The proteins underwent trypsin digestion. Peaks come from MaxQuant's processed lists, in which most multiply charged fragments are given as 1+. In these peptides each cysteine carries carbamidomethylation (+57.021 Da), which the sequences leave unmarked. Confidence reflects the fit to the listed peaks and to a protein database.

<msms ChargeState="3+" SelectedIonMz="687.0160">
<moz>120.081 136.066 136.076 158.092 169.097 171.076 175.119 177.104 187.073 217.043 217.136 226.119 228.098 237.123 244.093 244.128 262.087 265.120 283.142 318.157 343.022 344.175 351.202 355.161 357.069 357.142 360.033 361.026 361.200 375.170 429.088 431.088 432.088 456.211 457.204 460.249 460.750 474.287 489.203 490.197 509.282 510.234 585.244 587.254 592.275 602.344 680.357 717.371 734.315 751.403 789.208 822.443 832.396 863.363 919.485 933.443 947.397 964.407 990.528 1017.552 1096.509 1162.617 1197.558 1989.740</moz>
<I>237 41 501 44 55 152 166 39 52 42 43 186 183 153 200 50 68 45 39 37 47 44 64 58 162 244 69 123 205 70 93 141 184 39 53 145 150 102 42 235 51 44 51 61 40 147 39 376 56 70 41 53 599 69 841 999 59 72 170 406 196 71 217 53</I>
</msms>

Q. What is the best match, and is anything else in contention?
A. [+42.0106]-AGGEVELAQTAAPAADTIFGK
ID confidence: 0.99
Other possibilities: none

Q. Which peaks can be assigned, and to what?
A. 120.081 is imm(F) | 171.076 is b2+ | 226.119 is internal-TAA-H2O | 228.098 is b3+ | 244.093 is internal-GGE | 244.128 is internal-TAA | 351.202 is y3+ | 355.161 is internal-PAAD | 357.142 is b4+ | 456.211 is b5+ | 460.249 is y9++ | 460.750 is y9++ M+1 | 585.244 is b6+ | 680.357 is y6+ | 751.403 is y7+ | 822.443 is y8+ | 919.485 is y9+ | 990.528 is y10+ | 1162.617 is y12+

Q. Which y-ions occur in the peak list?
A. y3, y6, y7, y8, y9, y10 and y12.

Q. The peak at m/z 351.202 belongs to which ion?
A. The peak at m/z 351.202 is the ion y3+, which here means the last 3 residues (FGK), charge 1+.

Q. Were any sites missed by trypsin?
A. No.